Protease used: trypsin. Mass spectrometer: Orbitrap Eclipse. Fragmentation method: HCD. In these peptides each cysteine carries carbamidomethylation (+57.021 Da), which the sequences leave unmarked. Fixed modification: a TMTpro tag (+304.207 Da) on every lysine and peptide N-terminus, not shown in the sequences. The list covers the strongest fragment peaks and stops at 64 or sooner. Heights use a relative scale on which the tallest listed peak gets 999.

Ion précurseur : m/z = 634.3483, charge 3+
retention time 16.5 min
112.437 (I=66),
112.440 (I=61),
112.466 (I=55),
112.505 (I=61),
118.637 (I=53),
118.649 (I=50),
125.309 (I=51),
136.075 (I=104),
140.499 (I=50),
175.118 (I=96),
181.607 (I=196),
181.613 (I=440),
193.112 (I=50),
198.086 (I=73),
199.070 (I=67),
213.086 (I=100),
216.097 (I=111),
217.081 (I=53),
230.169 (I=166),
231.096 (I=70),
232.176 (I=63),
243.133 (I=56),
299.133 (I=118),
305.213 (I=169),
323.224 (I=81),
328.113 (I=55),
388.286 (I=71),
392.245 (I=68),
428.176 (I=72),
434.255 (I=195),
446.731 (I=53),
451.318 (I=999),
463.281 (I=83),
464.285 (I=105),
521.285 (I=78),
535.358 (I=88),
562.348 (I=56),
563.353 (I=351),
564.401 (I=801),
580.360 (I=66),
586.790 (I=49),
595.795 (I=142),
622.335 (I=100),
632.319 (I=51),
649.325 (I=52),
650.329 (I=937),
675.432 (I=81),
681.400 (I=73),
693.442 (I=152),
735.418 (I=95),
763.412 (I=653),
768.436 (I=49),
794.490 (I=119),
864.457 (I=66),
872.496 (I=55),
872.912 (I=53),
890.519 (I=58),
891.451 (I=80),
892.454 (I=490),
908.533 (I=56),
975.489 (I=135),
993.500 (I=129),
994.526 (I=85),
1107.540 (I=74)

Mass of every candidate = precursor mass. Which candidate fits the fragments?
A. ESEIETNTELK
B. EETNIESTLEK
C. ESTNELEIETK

Option A: ESEIETNTELK.

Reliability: 99%
Annotation: 451.318 [y1], 650.329 [b3], 564.401 [y2], 763.412 [b4], 892.454 [b5], 434.255 [b1], 305.213 [tag ion], 693.442 [y3], 975.489 [b6-H2O], 993.500 [b6], 794.490 [y4], 216.097 [internal-TN], 213.086 [internal-ET-H2O], 622.335 [a3], 735.418 [a4], 675.432 [y3-H2O], 521.285 [b2], 1107.540 [b7], 198.086 [internal-TN-H2O], 231.096 [internal-ET], 199.070 [internal-SE-H2O], 864.457 [a5], 890.519 [y5-H2O], 908.533 [y5], 243.133 [internal-EI], 217.081 [internal-SE], 632.319 [b3-H2O]